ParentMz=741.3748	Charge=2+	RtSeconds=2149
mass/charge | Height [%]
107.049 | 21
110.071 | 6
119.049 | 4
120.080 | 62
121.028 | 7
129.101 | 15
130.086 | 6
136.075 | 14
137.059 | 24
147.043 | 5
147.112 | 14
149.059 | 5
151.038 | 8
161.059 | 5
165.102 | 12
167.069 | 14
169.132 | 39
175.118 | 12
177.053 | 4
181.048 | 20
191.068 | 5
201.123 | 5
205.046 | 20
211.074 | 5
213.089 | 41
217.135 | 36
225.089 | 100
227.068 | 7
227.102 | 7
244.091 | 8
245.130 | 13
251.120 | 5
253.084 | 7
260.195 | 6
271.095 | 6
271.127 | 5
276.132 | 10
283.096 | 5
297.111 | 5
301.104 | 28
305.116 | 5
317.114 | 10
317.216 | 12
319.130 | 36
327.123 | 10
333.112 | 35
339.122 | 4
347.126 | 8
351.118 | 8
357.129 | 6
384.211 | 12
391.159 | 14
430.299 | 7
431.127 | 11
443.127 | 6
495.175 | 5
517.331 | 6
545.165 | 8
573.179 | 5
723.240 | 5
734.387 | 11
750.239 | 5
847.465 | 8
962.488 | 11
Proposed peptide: IMFQDIGC[Carbamidomethyl]SLGLK [firm]
Precursor error: -4.6 ppm
Share of listed intensity explained: 25%
Bonds covered: 9 of 12
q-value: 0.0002
Species: Saccharomyces cerevisiae
Order not fixed by the main ion series: I1-M2, F3-Q4, G7-C8
Matched peaks: immonium F 120.080, a2 217.135, y1-H2O 129.101, y1 147.112, int. FQD 391.159, b2 245.130, y3 317.216, y7 734.387, y9 962.488, y8 847.465, y4 430.299, y5 517.331, y2 260.195, y1-NH3 130.086

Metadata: Organism of origin: Saccharomyces cerevisiae. Sample conditions: strain: BY4741; material: anti-HA immunoprecipitate of cell lysate; genotype: rub1 deletion expressing HA-tagged P. falciparum NEDD8; treatment: anti-HA immunoprecipitation; medium: YPD; extract: in-gel tryptic digest. Enzymatic digestion was performed using trypsin. Measured on Q Exactive HF (HCD).